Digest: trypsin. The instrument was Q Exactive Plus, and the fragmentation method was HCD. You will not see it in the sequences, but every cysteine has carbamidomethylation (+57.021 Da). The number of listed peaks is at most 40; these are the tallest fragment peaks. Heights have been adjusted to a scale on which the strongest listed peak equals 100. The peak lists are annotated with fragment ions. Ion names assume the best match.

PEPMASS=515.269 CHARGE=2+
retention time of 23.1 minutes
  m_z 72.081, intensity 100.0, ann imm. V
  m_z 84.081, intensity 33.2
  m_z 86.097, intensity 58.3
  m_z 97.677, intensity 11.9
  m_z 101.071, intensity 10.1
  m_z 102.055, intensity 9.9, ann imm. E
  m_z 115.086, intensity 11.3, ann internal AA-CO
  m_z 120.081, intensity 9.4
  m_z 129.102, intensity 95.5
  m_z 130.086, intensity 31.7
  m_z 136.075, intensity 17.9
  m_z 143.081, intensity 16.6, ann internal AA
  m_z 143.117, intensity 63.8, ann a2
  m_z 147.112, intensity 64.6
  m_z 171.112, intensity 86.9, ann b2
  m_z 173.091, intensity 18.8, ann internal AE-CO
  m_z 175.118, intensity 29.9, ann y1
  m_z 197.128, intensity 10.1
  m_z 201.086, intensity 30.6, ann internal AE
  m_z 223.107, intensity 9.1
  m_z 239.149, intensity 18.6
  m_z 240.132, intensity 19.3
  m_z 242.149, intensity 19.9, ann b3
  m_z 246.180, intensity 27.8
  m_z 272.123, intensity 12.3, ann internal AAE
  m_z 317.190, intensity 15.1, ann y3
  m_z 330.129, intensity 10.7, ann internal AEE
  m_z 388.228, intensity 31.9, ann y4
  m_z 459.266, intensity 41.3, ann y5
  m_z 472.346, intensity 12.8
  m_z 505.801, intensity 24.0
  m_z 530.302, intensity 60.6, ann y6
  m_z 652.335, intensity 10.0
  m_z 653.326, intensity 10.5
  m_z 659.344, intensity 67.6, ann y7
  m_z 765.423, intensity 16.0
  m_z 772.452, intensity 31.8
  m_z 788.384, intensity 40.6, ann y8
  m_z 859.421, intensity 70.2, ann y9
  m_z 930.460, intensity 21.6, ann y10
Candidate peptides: {"VAAEEAAAAAR": 0.99}
Molecular formula: C42H72N14O16 | Intensity explained: 59% | Bonds covered: 9 of 10 | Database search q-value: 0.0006